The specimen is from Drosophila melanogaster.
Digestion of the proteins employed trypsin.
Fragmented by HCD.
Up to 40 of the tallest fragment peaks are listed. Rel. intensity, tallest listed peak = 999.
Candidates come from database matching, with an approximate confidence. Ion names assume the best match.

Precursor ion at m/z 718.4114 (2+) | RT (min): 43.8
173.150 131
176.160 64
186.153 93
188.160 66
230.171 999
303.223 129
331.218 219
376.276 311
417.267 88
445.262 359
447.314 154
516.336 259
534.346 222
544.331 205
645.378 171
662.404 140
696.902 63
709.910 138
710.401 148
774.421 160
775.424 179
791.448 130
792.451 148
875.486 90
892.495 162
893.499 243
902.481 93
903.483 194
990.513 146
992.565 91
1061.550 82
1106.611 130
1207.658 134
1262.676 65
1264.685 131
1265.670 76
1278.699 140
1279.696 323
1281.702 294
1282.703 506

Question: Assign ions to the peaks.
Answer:
| m/z | ion |
|---|---|
| 376.28 | y1 |
| 447.31 | y2 |
| 534.35 | y3 |
| 662.40 | y4 |
| 791.45 | y5 |
| 892.50 | y6 |
| 331.22 | b1 |
| 445.26 | b2 |
| 544.33 | b3 |
| 645.38 | b4 |
| 774.42 | b5 |
| 902.48 | b6 |
| 303.22 | a1 |
| 417.27 | a2 |
| 516.34 | a3 |
| 230.17 | tag ion |

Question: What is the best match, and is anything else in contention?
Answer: [TMT6plex]-TNVTEQSAK[TMT6plex]
ID confidence: near certain, 99%